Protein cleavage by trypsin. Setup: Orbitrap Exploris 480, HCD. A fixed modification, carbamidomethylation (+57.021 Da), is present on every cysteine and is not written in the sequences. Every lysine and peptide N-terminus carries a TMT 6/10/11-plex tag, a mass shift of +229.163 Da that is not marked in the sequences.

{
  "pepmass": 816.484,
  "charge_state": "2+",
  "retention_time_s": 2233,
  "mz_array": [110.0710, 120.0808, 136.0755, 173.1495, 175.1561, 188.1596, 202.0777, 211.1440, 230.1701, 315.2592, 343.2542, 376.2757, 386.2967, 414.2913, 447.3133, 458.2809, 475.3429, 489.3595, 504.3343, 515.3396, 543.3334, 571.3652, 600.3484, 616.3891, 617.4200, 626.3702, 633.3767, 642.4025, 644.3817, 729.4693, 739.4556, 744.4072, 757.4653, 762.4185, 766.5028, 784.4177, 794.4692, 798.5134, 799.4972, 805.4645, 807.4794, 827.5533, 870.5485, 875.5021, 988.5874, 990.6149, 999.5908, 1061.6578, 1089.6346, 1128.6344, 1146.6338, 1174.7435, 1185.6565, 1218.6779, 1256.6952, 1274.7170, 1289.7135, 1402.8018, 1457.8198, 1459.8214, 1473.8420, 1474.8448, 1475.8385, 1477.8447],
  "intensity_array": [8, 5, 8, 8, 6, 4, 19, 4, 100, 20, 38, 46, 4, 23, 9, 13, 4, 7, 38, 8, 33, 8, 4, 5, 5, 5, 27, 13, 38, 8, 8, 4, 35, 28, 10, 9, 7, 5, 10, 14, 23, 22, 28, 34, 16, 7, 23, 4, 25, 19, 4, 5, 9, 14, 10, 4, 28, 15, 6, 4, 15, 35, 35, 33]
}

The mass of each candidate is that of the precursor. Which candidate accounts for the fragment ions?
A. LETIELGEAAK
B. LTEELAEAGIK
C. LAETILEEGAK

C

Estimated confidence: secure, 99%
Peak annotations: 376.2757: y1 +K, 447.3133: y2 +A, 504.3343: y3 +G, 633.3767: y4 +E, 762.4185: y5 +E, 875.5021: y6 +L, 988.5874: y7 +I, 1089.6346: y8 +T, 1218.6779: y9 +E, 1289.7135: y10 +A, 343.2542: b1 +L, 414.2913: b2 +A, 543.3334: b3 +E, 644.3817: b4 +T, 757.4653: b5 +I, 870.5485: b6 +L, 999.5908: b7 +E, 1128.6344: b8 +E, 1185.6565: b9 +G, 1256.6952: b10 +A, 744.4072: y5-H2O, 626.3702: b4-H2O, 739.4556: b5-H2O, 315.2592: a1, 386.2967: a2, 515.3396: a3, 616.3891: a4, 729.4693: a5, 807.4794: p-H2O^2, 230.1701: whole tag